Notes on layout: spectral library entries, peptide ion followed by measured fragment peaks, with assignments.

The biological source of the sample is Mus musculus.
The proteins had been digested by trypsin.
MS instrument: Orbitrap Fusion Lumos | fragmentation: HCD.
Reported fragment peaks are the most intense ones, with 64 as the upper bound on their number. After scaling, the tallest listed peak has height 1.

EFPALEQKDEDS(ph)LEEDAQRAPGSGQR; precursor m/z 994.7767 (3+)
157.972:0.203
169.096:0.813 <internal PA>
169.133:0.273
175.119:0.540 <y1+>
178.233:0.489
185.004:0.207
213.093:0.200
226.154:0.577
249.123:0.654 <a2+>
253.188:0.228
277.117:0.345 <b2+>
282.181:0.344 <internal PAL>
287.513:0.220
356.158:0.344 <b3-H2O+>
514.272:1.000 <y10++>
551.204:0.227
601.300:0.414 <y6+>
672.340:0.434 <y7+>
700.835:0.279
757.367:0.252 <y14++>
791.880:0.620 <y15-H3PO4++>
835.349:0.332
841.391:0.293
849.391:0.541 <y16-H3PO4++>
864.413:0.414
870.074:0.938
876.402:0.257
886.889:0.308
887.381:0.439
904.921:0.330
905.407:0.266
913.914:0.739 <y17-H3PO4++>
956.445:0.629
962.462:0.267
971.429:0.968 <y18-H3PO4++>
1027.496:0.327
1035.476:0.758 <y19-H3PO4++>
1090.993:0.789
1099.500:0.643 <y20-H3PO4++>
1164.030:0.684 <y21-H3PO4++>
1220.572:0.388 <y22-H3PO4++>
1221.489:0.812
1235.079:0.319
1256.100:0.277
1304.622:0.358 <y24-H3PO4++>
1305.107:0.460
Confidence: very high